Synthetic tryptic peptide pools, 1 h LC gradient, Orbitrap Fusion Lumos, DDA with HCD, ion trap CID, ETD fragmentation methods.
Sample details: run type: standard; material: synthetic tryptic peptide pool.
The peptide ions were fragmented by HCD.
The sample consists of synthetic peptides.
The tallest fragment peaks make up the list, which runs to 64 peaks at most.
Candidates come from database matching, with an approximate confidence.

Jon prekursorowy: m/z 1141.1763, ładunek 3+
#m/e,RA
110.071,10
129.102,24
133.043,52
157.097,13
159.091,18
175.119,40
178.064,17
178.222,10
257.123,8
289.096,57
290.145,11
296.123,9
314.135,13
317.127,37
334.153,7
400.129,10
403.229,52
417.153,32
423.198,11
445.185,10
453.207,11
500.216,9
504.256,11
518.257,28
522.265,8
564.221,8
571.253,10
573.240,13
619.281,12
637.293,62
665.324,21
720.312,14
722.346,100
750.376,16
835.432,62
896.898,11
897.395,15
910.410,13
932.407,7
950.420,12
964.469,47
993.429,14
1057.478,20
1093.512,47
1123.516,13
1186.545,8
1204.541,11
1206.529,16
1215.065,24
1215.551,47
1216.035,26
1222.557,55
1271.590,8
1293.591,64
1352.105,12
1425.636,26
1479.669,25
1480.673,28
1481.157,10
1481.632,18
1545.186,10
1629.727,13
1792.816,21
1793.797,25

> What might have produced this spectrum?
GVC[+57.0215]QQFC[+57.0215]LPSHTVDPSEWAEEELGFDLDR (almost certain, 99%)

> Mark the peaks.
y6 722.346 | y11 1293.591 | y7 835.432 | internal PSHTVD 637.293 | internal C[+57.0215]Q 289.096 | y10 1222.557 | y3 403.229 | immonium C(cam) 133.043 | y9 1093.512 | y8 964.469 | y1 175.119 | b3 317.127 | internal C[+57.0215]QQ 417.153 | y4 518.257 | y25-NH3^2+ 1480.673 | y15 isotope 1793.797 | y12 1479.669 | a2 129.102 | y15 1792.816 | y5 665.324 | immonium W 159.091 | y21-NH3^2+ 1206.529 | y15^2+ isotope 897.395 | b6 720.312 | b8 993.429 | b14 1629.727 | internal PSE 314.135 | b2 157.097 | b5 573.240 | internal PSHT 423.198 | y10-H2O 1204.541 | internal HTVD 453.207 | y15^2+ 896.898 | y2 290.145 | immonium H 110.071 | b4 445.185 | internal PSEWA 571.253 | y25-NH3^2+ isotope 1481.157 | internal PSEW 500.216 | internal PSE-H2O 296.123 | internal QQ 257.123 | internal C[+57.0215]QQF 564.221 | internal PSHTV 522.265 | y22^2+ 1271.590

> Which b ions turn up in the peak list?
b2, b3, b4, b5, b6, b8 and b14.

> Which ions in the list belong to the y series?
y1, y2, y3, y4, y5, y6, y7, y8, y9, y10, y11, y12, y15 and y22.

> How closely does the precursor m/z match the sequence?
Calculation gives m/z 1141.1748, hence an error of +1.3 ppm.